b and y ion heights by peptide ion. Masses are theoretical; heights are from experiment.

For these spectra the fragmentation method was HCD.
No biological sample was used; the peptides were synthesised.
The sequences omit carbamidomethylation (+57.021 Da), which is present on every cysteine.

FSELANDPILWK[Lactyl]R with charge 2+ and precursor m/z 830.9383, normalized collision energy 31
175.119   999 [y1]
235.108   161 [b2]
364.150   107 [b3]
375.235   80 [y2]
442.771   21 [y6++]
477.234   80 [b4]
500.285   22 [y7++]
561.314   260 [y3]
662.314   10 [b6]
674.398   116 [y4]
787.482   287 [y5]
884.535   515 [y6]
999.562   80 [y7]
1113.605   199 [y8]
1184.642   272 [y9]
1297.726   68 [y10]

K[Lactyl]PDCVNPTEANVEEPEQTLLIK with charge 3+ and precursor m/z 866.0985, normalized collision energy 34
147.113   999 [y1]
260.197   921 [y2]
373.281   644 [y3]
393.676   229 [b6++]
413.203   149 [b3]
857.449   98 [y15++]

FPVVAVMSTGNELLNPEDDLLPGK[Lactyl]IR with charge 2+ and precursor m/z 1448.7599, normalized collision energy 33
175.119   366 [y1]
245.128   139 [b2]
288.203   191 [y2]
344.197   184 [b3]
443.265   176 [b4]
514.302   147 [b5]
545.341   107 [y4]
642.393   999 [y5]
868.561   230 [y7]
954.507   292 [y16++]
983.588   114 [y8]
1324.711   416 [y11]
1326.699   158 [y24++]
1438.754   221 [y12]
1572.809   254 [b15]

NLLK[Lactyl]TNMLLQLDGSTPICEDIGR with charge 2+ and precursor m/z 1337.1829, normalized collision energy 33
175.119   348 [y1]
228.134   593 [b2]
232.140   342 [y2]
341.218   572 [b3]
345.224   999 [y3]
460.251   247 [y4]
541.334   254 [b4]
589.294   135 [y5]
642.382   101 [b5]
756.425   86 [b6]
887.466   314 [b7]
1000.550   107 [b8]
1204.563   172 [y11]

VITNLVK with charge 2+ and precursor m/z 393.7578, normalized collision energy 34
147.113   999 [y1]
213.160   270 [b2]
246.181   504 [y2]
314.207   51 [b3]
359.265   370 [y3]
428.250   231 [b4]
473.308   113 [y4]
574.356   818 [y5]
687.440   318 [y6]

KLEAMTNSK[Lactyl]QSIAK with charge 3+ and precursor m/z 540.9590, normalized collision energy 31
147.113   986 [y1]
218.150   779 [y2]
242.186   63 [b2]
273.666   6 [y5++]
287.157   45 [b5++]
331.234   137 [y3]
337.681   25 [b6++]
371.229   201 [b3]
373.724   66 [y6++]
394.702   17 [b7++]
417.240   173 [y7++]
418.266   597 [y4]
442.266   383 [b4]
474.261   120 [y8++]
538.276   41 [b9++]
546.325   999 [y5]
573.307   560 [b5]
590.306   4 [y10++]
645.822   12 [b11++]
674.354   146 [b6]
690.345   28 [y12++]
737.882   19 [b13++]
746.441   279 [y6]
788.397   169 [b7]
833.473   352 [y7]
875.429   293 [b8]
947.516   140 [y8]
1048.563   28 [y9]
1075.545   27 [b9]
1203.604   13 [b10]
1250.641   10 [y11]

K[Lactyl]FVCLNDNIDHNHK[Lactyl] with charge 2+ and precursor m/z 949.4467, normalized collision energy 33
110.071   9 [imm(H)]
219.134   11 [y1]
348.192   18 [b2]
447.260   10 [b3]
835.406   16 [y6]
949.449   999 [y7]

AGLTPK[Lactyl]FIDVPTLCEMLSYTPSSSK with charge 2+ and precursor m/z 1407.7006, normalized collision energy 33
147.113   34 [y1]
234.145   40 [y2]
242.150   190 [b3]
321.177   78 [y3]
343.198   193 [b4]
408.209   87 [y4]
440.250   61 [b5]
505.262   999 [y5]
606.309   482 [y6]
640.366   58 [b6]
769.373   194 [y7]
787.435   135 [b7]
856.405   443 [y8]
900.519   59 [b8]
969.489   191 [y9]
1015.546   50 [b9]
1100.529   133 [y10]
1114.614   69 [b10]
1229.572   98 [y11]

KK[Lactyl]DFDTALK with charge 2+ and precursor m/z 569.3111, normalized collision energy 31
147.113   999 [y1]
260.197   420 [y2]
329.218   128 [b2]
331.234   109 [y3]
353.674   9 [b5++]
404.198   50 [b6++]
432.282   411 [y4]
439.716   20 [b7++]
444.245   90 [b3]
496.258   7 [b8++]
505.264   45 [y8++]
547.309   56 [y5]
591.314   39 [b4]
694.377   110 [y6]
706.341   309 [b5]
807.388   79 [b6]
809.404   409 [y7]
878.425   391 [b7]
991.509   174 [b8]
1009.520   413 [y8]

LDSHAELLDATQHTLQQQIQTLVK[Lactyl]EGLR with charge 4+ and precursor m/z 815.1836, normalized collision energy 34
175.119   218 [y1]
229.118   64 [b2]
288.203   73 [y2]
316.150   65 [b3]
345.224   373 [y3]
387.229   71 [y6++]
453.209   109 [b4]
474.267   357 [y4]
497.746   62 [b9++]
524.246   153 [b5]
591.964   45 [b16+++]
653.289   241 [b6]
674.383   674 [y5]
677.336   115 [b18+++]
716.347   96 [b13++]
766.373   360 [b7]
766.871   280 [b14++]
773.452   999 [y6]
791.400   61 [b21+++]
823.413   267 [b15++]
879.457   144 [b8]
886.536   584 [y7]
887.442   570 [b16++]
951.471   351 [b17++]
987.583   937 [y8]
994.484   225 [b9]
1015.500   388 [b18++]
1065.521   113 [b10]
1072.043   222 [b19++]
1115.642   852 [y9]
1132.621   101 [y19++]
1228.726   220 [y10]
1294.627   72 [b12]
1532.734   51 [b14]

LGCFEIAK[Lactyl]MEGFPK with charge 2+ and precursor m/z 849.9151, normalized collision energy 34
147.113   414 [y1]
171.113   289 [b2]
244.166   999 [y2]
331.143   145 [b3]
448.255   290 [y4]
577.298   222 [y5]
708.339   364 [y6]
764.862   102 [y12++]
908.455   329 [y7]
979.492   768 [y8]
1092.576   292 [y9]
1221.618   320 [y10]
1368.687   204 [y11]

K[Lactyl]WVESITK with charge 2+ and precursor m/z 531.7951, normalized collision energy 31
147.113   386 [y1]
248.160   404 [y2]
289.163   25 [y5++]
308.160   17 [b4++]
387.203   417 [b2]
448.277   193 [y4]
486.271   221 [b3]
577.319   298 [y5]
615.314   19 [b4]
676.388   999 [y6]
702.346   28 [b5]
815.430   6 [b6]
862.467   417 [y7]
916.477   18 [b7]

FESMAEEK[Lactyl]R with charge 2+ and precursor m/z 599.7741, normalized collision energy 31
175.119   542 [y1]
277.118   483 [b2]
352.682   21 [y5++]
364.150   237 [b3]
375.235   134 [y2]
504.278   143 [y3]
566.228   6 [b5]
633.320   236 [y4]
704.357   613 [y5]
835.398   196 [y6]
922.430   999 [y7]
1051.472   136 [y8]

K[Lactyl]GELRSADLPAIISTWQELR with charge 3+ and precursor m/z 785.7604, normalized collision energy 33
175.119   190 [y1]
258.145   999 [b2]
387.187   779 [b3]
500.271   238 [b4]
570.306   189 [b10++]
832.431   78 [y6]
850.454   99 [y15++]
928.505   634 [y16++]
985.047   369 [y17++]
1042.553   103 [b9]
1049.568   420 [y18++]